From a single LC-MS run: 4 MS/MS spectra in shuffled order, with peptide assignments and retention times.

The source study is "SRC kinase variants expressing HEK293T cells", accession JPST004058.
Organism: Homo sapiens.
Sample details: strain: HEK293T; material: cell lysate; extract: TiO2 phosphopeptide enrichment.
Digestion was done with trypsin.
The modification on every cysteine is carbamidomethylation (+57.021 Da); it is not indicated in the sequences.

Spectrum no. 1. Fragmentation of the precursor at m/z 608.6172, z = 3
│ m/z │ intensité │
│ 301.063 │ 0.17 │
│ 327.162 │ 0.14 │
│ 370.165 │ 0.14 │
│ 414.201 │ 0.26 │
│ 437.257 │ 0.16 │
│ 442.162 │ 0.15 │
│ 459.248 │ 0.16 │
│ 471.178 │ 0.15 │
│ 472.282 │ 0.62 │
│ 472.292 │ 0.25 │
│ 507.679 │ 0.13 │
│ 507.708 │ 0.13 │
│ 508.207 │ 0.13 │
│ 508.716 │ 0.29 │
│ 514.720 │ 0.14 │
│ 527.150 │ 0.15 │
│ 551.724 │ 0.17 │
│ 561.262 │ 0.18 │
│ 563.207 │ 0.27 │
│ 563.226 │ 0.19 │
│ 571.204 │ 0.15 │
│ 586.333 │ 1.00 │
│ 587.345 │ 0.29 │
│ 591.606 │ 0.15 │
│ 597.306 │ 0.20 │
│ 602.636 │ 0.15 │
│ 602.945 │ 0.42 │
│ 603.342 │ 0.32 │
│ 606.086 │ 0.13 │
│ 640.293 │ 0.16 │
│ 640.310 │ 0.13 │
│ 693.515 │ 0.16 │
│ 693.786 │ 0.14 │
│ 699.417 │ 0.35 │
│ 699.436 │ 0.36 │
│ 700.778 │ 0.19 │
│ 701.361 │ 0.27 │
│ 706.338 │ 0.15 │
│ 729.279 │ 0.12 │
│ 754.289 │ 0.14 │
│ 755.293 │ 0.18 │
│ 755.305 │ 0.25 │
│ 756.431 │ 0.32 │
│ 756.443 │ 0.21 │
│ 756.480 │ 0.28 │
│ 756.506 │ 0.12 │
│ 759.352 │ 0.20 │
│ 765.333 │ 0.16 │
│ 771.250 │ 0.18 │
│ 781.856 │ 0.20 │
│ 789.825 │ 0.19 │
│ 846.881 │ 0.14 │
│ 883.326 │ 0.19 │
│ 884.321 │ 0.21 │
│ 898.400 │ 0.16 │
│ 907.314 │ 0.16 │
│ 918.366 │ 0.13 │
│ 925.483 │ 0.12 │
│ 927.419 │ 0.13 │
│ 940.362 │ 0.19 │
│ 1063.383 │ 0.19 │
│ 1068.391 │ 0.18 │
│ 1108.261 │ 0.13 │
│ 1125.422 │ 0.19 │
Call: PQTSPEY(ph)GQGINPISR
Est. probability: 0.98
Explained peaks: y5 = 586.333 | p-NH3^3 = 602.945 | y6 = 699.417 | y7 = 756.431 | b4 = 414.201 | y4 = 472.292 | b7 = 883.326 | b10 = 1125.422 | b8 = 940.362 | b9 = 1068.391 | b6 = 640.293 | b3 = 327.162
Elution time: 27.3 minutes

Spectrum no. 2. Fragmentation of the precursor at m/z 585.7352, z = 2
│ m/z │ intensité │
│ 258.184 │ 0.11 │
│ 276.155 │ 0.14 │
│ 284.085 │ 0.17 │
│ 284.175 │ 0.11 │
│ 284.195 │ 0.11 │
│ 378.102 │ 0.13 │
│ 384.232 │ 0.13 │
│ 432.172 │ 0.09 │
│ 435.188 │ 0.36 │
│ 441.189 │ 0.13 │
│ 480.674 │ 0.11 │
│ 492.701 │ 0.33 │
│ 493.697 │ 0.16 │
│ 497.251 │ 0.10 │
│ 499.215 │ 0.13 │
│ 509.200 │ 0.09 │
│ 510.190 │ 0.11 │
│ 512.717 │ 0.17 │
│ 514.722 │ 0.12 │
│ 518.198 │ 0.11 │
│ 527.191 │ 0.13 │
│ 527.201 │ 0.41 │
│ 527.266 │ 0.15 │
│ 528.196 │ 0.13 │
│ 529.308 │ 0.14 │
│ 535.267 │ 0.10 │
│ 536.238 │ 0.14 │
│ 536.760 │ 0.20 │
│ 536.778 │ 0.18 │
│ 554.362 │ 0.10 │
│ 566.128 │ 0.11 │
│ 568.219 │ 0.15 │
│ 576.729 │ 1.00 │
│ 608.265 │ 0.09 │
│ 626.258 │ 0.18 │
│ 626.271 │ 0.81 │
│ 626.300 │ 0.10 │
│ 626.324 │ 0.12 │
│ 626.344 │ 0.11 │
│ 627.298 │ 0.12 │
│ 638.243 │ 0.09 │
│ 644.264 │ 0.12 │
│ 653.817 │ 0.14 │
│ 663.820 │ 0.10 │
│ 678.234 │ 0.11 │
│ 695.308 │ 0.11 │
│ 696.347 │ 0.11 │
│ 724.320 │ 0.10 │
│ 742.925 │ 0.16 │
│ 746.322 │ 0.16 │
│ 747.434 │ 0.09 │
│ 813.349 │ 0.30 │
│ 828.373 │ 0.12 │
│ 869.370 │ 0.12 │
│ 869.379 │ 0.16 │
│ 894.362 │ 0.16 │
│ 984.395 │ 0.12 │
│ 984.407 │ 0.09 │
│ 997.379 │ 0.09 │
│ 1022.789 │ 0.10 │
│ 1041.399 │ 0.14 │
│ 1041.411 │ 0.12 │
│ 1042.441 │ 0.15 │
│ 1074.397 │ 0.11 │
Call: EGDGWVY(ph)HK
Est. probability: 0.99
Explained peaks: p-H2O^2 = 576.729 | y4 = 626.271 | y3 = 527.201 | y6^2 = 435.188 | y7^2 = 492.701 | b6-H2O = 626.258 | b3-H2O = 284.085 | b5-H2O = 527.191 | y6 = 869.370 | y8 = 1041.411 | b6 = 644.264 | y7 = 984.395 | y2 = 284.175
Elution time: 18.9 minutes

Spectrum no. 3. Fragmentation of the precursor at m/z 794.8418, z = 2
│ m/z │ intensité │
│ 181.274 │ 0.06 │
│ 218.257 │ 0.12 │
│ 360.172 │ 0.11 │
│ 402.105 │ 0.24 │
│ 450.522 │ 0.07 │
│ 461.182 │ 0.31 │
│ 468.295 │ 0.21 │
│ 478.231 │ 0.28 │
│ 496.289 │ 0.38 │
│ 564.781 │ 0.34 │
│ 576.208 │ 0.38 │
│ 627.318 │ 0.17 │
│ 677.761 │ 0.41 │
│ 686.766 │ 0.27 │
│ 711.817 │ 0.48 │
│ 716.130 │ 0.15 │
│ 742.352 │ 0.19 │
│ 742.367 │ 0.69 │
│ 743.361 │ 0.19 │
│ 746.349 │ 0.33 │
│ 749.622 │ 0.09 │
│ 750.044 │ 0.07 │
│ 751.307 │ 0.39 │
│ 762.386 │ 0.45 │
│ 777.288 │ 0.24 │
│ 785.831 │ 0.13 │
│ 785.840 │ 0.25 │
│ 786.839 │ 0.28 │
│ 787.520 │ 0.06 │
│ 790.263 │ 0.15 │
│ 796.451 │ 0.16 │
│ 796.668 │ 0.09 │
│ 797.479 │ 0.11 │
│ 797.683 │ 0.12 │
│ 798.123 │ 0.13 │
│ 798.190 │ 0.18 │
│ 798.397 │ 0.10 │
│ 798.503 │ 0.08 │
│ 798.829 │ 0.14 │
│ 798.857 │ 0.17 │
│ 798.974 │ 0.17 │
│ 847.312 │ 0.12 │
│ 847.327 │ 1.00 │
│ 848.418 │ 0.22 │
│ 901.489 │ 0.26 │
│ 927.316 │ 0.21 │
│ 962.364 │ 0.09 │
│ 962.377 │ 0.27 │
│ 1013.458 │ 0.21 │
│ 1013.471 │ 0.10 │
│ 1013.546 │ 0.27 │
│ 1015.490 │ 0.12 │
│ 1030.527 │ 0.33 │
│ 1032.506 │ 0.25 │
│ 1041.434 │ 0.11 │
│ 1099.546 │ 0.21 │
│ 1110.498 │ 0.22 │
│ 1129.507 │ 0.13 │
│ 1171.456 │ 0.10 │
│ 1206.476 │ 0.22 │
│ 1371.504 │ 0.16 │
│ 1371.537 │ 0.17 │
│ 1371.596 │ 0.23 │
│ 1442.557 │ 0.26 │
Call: PREIMDAAEDY(ph)AK
Est. probability: 0.99
Explained peaks: y7 = 847.327 | b11-NH3^2 = 677.761 | b4 = 496.289 | y4 = 576.208 | y3 = 461.182 | b12 = 1442.557 | y10 = 1206.476 | b10-H2O = 1110.498 | a4 = 468.295 | b6 = 742.352 | b5 = 627.318 | b11 = 1371.537 | p-H2O^2 = 785.831 | b9 = 1013.471 | y8 = 962.364
Elution time: 25.4 minutes

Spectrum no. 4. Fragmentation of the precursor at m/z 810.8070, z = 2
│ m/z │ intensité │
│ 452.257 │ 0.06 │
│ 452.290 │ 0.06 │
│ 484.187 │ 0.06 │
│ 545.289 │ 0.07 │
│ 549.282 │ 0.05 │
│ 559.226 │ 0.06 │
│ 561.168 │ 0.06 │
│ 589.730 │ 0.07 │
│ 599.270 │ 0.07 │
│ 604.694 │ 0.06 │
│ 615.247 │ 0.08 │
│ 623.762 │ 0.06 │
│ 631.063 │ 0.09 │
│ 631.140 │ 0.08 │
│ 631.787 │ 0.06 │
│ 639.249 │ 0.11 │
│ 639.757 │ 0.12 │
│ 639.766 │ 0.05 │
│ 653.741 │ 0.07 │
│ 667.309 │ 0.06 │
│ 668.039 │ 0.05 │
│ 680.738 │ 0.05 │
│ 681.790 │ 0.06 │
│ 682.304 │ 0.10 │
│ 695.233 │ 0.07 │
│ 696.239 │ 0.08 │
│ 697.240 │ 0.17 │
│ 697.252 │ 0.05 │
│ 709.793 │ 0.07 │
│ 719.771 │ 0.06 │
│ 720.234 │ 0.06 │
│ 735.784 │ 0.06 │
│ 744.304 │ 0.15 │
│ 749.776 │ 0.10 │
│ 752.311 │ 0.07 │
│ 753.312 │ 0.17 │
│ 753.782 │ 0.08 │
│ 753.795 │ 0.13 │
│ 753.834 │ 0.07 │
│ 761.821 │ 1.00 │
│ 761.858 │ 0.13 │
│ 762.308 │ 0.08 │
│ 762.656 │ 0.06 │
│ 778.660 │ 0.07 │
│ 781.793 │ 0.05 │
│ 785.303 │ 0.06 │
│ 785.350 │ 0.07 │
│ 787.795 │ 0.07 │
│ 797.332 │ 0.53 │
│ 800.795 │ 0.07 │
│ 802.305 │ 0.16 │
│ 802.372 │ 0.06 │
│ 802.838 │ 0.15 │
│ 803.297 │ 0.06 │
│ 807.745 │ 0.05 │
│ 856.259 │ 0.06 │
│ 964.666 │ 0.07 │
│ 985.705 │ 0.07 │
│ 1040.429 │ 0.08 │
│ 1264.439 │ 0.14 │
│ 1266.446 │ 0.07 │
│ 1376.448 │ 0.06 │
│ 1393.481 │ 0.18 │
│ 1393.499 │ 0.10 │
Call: NIES(ph)GNEDDDASFK
Est. probability: 0.99
Explained peaks: p-H3PO4^2 = 761.821 | y7 = 797.332 | y12 = 1393.481 | y12^2 = 697.240 | p-NH3^2 = 802.305 | y11 = 1264.439 | y6 = 682.304 | y13^2 = 753.782 | y9 = 1040.429 | b6 = 695.233 | y4 = 452.257 | y12-NH3 = 1376.448
Elution time: 23.2 minutes